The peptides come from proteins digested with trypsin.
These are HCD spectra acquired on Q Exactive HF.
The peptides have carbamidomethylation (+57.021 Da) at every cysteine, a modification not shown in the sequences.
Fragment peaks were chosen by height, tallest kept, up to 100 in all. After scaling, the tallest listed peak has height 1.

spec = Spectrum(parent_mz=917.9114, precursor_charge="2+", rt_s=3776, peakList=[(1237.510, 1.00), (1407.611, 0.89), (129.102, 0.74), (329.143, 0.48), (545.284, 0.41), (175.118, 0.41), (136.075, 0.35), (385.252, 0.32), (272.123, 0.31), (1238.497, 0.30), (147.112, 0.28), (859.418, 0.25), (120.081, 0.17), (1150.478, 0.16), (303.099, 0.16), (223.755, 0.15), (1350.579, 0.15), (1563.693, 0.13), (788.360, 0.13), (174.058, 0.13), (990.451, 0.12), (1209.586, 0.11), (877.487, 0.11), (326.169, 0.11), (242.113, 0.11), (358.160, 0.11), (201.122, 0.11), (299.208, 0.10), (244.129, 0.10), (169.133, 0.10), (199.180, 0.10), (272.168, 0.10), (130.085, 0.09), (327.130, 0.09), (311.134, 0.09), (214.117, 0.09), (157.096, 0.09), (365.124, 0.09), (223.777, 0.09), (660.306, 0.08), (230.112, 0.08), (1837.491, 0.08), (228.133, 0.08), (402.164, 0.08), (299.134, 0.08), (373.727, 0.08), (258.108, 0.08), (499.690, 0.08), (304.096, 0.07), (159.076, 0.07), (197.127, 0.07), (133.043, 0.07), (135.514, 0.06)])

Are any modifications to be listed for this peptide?
No, there is none to report.

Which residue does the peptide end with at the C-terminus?
R = arginine.

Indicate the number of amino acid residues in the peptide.
17 residues in total.

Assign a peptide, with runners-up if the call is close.
DGVGVGISCMAQDCPLR
P(correct): 99%

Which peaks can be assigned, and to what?
129.102 is internal GV-CO | 133.043 is imm(C(cam)) | 157.096 is internal GV | 175.118 is y1 | 201.122 is internal IS | 214.117 is internal GVG | 244.129 is a3 | 272.123 is b3 | 311.134 is b4-H2O | 329.143 is b4 | 385.252 is y3 | 545.284 is y4 | 660.306 is y5 | 788.360 is y6 | 859.418 is y7 | 990.451 is y8 | 1150.478 is y9 | 1237.510 is y10 | 1350.579 is y11 | 1407.611 is y12 | 1563.693 is y14

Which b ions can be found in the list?
b3 and b4.

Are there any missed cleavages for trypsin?
There are none.

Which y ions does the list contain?
y1, y3, y4, y5, y6, y7, y8, y9, y10, y11, y12 and y14.